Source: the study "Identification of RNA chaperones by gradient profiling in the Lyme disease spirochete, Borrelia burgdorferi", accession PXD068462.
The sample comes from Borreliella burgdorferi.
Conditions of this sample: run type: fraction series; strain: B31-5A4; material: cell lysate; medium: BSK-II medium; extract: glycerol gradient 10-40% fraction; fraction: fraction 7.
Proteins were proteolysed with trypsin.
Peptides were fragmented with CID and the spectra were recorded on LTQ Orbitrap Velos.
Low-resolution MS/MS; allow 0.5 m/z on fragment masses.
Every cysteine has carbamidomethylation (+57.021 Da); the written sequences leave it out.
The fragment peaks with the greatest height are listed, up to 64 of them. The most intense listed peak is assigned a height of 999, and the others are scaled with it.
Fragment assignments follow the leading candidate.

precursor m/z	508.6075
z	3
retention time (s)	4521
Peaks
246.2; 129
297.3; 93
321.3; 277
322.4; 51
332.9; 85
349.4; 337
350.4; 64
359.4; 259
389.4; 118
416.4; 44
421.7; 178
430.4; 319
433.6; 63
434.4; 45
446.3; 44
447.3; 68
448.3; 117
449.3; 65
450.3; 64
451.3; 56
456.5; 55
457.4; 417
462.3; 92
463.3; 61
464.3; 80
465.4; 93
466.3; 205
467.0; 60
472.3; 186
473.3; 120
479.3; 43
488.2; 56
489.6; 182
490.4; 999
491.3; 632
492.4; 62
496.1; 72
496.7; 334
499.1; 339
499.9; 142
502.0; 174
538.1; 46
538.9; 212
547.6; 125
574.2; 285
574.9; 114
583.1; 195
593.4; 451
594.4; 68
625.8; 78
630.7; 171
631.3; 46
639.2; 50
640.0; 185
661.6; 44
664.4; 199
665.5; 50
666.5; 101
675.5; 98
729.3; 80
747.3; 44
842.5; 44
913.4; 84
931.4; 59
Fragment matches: 246.2 = y2; 359.4 = y3; 430.4 = y4; 593.4 = y5; 297.3 = y5^2; 664.4 = y6; 332.9 = y6^2; 389.4 = y7^2; 489.6 = y9^2; 466.3 = b10^2; 640.0 = b13^2; 675.5 = b14^2; 842.5 = b9-H2O; 457.4 = b10-H2O^2; 538.9 = b11-H2O^2; 666.5 = b14-H2O^2; 594.4 = y5 M+1; 665.5 = y6 M+1
Top candidate: DGTTTATVLAYAIAR
Assignment confidence: firm, 99%
PTMs: none; Formula: C66H110N18O23; Calculated mass: 1522.7991 Da; Precursor mass error: +1.0 ppm; Intensity explained: 33%; Bond coverage: 8 of 14; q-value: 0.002; Species: Borreliella burgdorferi; Observed mass: 1522.801 Da; Specificity: one end was not made by the enzyme; Residues whose order the peaks leave open: D1-A6, T7-V8